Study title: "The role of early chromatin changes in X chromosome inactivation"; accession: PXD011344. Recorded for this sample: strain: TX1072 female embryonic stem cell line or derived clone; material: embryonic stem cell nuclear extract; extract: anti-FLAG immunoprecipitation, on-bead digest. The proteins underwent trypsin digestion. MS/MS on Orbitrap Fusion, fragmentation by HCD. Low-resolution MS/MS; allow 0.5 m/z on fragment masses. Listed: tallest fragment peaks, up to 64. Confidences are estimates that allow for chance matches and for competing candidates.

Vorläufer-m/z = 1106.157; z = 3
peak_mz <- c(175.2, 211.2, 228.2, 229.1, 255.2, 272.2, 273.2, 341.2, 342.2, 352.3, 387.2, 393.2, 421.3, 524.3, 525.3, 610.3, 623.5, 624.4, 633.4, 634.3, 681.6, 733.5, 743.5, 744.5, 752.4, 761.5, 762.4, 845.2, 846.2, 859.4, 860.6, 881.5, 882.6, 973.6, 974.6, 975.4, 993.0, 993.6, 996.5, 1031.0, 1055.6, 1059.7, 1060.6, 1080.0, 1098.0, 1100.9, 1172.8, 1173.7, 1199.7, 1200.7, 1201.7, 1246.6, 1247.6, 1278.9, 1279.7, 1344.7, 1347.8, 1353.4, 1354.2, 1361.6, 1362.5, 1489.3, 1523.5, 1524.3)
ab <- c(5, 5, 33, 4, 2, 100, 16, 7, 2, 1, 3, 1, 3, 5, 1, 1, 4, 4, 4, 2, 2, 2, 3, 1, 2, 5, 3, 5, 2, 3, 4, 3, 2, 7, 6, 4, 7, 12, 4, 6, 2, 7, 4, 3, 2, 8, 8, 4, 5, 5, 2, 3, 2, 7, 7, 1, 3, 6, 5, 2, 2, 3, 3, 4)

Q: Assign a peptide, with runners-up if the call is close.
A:
1) VQIPVSHPDPEPVSDNEDDSYDEEVHDPR | 99%

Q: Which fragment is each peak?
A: y1 = 175.2, y2 = 272.2, y3 = 387.2, y4 = 524.3, y5 = 623.5, y6 = 752.4, y7 = 881.5, y8 = 996.5, y10 = 1246.6, y11 = 1361.6, y14^2 = 860.6, y18^2 = 1059.7, b2 = 228.2, b3 = 341.2, b7 = 761.5, b9 = 973.6, b11 = 1199.7, b24^2 = 1347.8, b2-17 = 211.2, b4-17 = 421.3, b7-18 = 743.5, y4+i = 525.3, b7+i = 762.4, y7+i = 882.6, b11+i = 1200.7, y10+i = 1247.6, y11+i = 1362.5

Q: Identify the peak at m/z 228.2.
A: Assignment for m/z 228.2: b2, i.e. the first 2 residues (VQ), charge 1+.